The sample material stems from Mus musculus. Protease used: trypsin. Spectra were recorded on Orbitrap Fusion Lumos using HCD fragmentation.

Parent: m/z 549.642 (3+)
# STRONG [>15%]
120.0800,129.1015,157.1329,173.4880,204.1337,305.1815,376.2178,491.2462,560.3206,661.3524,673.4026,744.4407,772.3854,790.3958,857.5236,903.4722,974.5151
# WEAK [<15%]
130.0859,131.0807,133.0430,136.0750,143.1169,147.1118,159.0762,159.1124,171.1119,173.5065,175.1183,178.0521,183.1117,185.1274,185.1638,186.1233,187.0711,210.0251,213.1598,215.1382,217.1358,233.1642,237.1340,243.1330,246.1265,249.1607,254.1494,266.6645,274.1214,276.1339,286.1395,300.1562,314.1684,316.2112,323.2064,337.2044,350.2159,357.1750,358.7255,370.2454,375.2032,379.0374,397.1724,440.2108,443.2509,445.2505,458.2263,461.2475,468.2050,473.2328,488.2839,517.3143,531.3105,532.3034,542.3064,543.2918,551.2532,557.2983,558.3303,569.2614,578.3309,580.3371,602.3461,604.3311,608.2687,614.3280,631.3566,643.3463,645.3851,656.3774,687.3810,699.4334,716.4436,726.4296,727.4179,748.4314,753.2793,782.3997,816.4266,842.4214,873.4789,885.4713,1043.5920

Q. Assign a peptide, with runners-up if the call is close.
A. GKFQVIAIEGLDATGK
Probability: 0.99

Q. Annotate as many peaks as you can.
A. 120.08 = imm. F, 129.10 = y1-H2O, 130.09 = y1-NH3, 131.08 = int TG-CO, 143.12 = int GL-CO, 147.11 = y1, 157.13 = int IA-CO, 159.08 = int TG, 171.11 = int GL, 185.13 = int IA, 185.16 = int VI-CO, 186.12 = b2, 187.07 = int EG, 204.13 = y2, 213.16 = int VI, 215.14 = int IE-CO, 243.13 = int IE, 246.13 = y5++, 276.13 = int FQ, 286.14 = int GLD, 300.16 = int IEG, 305.18 = y3, 314.17 = int AIE, 337.20 = b6++, 357.18 = int GLDA, 375.20 = int FQV, 376.22 = y4, 461.25 = b4, 473.23 = y5-H2O, 488.28 = int FQVI, 491.25 = y5, 542.31 = b5-H2O, 543.29 = b5-NH3, 560.32 = b5, 604.33 = y6, 643.35 = y7-H2O, 656.38 = b6-NH3, 661.35 = y7, 673.40 = b6, 716.44 = a7, 726.43 = b7-H2O, 727.42 = b7-NH3, 744.44 = b7, 772.39 = y8-H2O, 790.40 = y8, 857.52 = b8, 885.47 = y9-H2O, 903.47 = y9, 974.52 = y10, 1043.59 = b10